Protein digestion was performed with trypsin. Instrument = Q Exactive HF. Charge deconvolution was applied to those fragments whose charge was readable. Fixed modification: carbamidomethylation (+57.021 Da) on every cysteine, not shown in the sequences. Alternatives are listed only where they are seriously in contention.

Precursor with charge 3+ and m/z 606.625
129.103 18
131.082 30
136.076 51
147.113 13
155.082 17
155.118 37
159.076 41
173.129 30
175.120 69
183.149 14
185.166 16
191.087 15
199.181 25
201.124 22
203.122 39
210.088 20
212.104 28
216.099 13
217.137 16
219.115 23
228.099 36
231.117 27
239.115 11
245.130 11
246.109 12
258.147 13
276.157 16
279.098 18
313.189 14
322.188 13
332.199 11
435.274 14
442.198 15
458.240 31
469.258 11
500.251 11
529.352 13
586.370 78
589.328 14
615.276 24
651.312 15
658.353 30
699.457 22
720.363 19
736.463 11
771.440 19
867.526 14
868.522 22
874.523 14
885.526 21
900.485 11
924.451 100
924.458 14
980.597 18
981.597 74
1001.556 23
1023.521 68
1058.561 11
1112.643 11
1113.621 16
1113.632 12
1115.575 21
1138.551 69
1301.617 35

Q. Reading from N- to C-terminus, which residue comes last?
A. Arginine, symbol R.

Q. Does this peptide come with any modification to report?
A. The answer is no.

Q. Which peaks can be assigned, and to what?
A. y1 +R at 175.120, y2 +F at 322.188, y3 +F at 469.258, y5 +NH at 720.363, y7 +GF at 924.451, y8 +V at 1023.521, y9 +D at 1138.551, y10 +Y at 1301.617, y10++ at 651.312, b2 +AS at 159.076, b3 +S at 246.109, b3-H2O at 228.099, a2 at 131.082, immonium Y at 136.076

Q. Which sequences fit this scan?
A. ASSASLYDVGFNHFFR
Match probability: 99%

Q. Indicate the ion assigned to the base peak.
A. Ion y7 is the peak at m/z 924.451: the last 7 residues (GFNHFFR), charge 1+.

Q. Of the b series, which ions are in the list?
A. b2 and b3.

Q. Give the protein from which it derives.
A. Pyruvate dehydrogenase E1 component (aceE1, A0ABY3Z6V9), residues 124 to 139.